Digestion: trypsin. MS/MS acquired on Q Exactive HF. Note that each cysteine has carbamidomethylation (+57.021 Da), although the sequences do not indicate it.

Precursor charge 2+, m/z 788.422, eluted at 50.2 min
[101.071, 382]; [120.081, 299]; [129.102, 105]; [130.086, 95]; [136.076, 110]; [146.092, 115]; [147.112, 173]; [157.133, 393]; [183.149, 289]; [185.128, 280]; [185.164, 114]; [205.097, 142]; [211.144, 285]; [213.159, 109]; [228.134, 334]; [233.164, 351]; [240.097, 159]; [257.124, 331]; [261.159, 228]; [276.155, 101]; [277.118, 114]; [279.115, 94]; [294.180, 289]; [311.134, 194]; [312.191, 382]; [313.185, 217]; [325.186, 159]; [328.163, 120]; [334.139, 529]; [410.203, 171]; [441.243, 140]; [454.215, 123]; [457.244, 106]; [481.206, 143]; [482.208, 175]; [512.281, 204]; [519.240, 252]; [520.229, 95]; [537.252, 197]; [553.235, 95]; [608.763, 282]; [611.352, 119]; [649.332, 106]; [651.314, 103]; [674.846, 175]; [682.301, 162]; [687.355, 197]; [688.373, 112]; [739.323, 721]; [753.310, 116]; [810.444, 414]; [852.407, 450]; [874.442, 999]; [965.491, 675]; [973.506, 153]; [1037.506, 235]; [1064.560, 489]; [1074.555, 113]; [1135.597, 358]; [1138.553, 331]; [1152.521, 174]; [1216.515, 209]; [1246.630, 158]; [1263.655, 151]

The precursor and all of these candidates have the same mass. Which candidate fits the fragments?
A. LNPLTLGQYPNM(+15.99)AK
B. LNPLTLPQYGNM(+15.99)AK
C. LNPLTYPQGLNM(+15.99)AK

Choose C, LNPLTYPQGLNM(+15.99)AK. Matched ions (b and y): 6 for A, 6 for B and 8 for C.

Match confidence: 90%
Annotation:
147.112 → y(1)
649.332 → y(6)
874.442 → y(8)
1037.506 → y(9)
1138.553 → y(10)
674.846 → y(12)++
228.134 → b(2)
325.186 → b(3)
129.102 → y(1)-H2O
130.086 → y(1)-NH3
810.444 → y(8)-CH4SO
973.506 → y(9)-CH4SO
1074.555 → y(10)-CH4SO
101.071 → imm. Q
136.076 → imm. Y